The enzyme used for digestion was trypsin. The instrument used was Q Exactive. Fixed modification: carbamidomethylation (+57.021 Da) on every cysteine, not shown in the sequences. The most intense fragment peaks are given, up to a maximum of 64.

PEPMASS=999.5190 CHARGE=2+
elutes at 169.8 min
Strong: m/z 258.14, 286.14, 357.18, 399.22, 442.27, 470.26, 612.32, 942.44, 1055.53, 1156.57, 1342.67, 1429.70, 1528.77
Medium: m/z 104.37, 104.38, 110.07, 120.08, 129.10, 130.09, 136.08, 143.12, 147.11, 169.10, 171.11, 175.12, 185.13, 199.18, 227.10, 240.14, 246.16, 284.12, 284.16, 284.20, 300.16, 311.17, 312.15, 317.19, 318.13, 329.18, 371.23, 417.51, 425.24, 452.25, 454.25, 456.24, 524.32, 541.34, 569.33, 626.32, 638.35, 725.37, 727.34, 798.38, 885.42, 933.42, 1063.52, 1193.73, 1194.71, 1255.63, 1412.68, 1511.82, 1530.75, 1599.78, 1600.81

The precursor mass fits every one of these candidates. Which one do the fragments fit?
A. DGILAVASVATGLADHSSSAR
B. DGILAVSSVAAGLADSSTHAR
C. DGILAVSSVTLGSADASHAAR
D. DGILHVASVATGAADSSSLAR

DGILAVSSVTLGSADASHAAR, option C.

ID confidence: 99%
Fragment matches: immonium H (110.07), GI-CO internal (143.12), GI internal (171.11), y1 (175.12), LA internal (185.13), y2 (246.16), a3 (258.14), GIL internal (284.20), b3 (286.14), y3 (317.19), LGSA internal (329.18), a4 (371.23), b4 (399.22), a5 (442.27), b5-H2O (452.25), y4 (454.25), b5 (470.26), a6 (541.34), b6 (569.33), y6 (612.32), b7-H2O (638.35), b8-H2O (725.37), y7 (727.34), y8 (798.38), y9 (885.42), y10 (942.44), y11 (1055.53), y12 (1156.57), y13 (1255.63), y14 (1342.67), y15-NH3 (1412.68), y15 (1429.70), y16 (1528.77)